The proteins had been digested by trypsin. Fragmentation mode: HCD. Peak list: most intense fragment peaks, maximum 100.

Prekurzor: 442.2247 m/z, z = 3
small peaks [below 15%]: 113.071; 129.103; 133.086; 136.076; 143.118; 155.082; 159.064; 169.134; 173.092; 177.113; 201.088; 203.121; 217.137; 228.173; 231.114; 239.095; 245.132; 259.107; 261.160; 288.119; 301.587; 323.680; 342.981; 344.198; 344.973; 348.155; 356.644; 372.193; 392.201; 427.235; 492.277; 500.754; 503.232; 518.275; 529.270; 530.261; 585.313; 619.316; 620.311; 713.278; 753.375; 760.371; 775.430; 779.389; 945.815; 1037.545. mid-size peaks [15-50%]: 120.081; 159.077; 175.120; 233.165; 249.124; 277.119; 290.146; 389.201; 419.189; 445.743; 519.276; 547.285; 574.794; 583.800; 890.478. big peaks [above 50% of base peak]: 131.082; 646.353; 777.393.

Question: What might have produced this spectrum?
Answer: SAEFLMVKEDR
Estimated confidence: 99%

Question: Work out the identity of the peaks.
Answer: immonium F = 120.081 | a2+ = 131.082 | b2+ = 159.077 | internal-AE-CO = 173.092 | y1+ = 175.120 | internal-AE = 201.088 | internal-MV-CO = 203.121 | internal-LM-CO = 217.137 | internal-VK = 228.173 | internal-MV = 231.114 | internal-FL-CO = 233.165 | internal-LM = 245.132 | internal-EF-CO = 249.124 | internal-EF-H2O = 259.107 | internal-FL = 261.160 | internal-EF = 277.119 | b3+ = 288.119 | y2+ = 290.146 | y5++ = 323.680 | internal-LMV = 344.198 | internal-AEF = 348.155 | y6++ = 389.201 | internal-FLM = 392.201 | y3+ = 419.189 | y7++ = 445.743 | y8++ = 519.276 | y4-H2O+ = 529.270 | b5-H2O+ = 530.261 | y4+ = 547.285 | y9-H2O++ = 574.794 | y9++ = 583.800 | y10++ = 619.316 | y5+ = 646.353 | b7-H2O+ = 760.371 | y6+ = 777.393 | y7+ = 890.478 | y8+ = 1037.545

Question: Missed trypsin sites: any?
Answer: The peptide has 1, after K8.

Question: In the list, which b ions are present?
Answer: b2 and b3.